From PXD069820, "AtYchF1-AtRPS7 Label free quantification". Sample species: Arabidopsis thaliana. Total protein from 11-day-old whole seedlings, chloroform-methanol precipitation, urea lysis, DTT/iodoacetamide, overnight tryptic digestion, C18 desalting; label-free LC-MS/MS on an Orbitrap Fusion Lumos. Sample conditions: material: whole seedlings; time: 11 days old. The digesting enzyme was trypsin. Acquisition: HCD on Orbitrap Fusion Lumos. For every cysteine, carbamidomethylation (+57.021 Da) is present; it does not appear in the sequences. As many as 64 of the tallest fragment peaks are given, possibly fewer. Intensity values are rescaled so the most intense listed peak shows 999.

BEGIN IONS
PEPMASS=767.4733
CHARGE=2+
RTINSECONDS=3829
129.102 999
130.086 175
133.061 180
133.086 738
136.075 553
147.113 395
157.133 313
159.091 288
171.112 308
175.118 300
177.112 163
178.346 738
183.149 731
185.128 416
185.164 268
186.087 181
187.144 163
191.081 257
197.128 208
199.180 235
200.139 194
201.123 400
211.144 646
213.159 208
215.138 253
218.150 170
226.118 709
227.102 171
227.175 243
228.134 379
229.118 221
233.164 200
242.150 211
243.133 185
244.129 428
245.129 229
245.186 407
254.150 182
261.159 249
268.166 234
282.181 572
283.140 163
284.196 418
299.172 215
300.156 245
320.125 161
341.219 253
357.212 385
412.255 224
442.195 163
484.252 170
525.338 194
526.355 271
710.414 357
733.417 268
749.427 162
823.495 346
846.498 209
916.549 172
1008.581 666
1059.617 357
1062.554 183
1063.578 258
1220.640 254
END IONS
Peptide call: VAILGAAGGIGQPLALL, probability 90%
Modifications: none | Elemental formula: C71H124N18O19 | Calculated mass: 1532.9290 Da | Intensity explained: 16% | Bond coverage: 7 of 16 | Termini: one end was not made by the enzyme | Order not shown by the fragments: V1-A2, L4-A6, A7-G9, G11-Q12, P13-A15
Peaks accounted for: 1008.58 = b12; 284.20 = b3; 245.19 = y2; 710.41 = b9; 823.50 = b10; 171.11 = b2; 526.36 = y5; 227.18 = y2-H2O; 525.34 = b6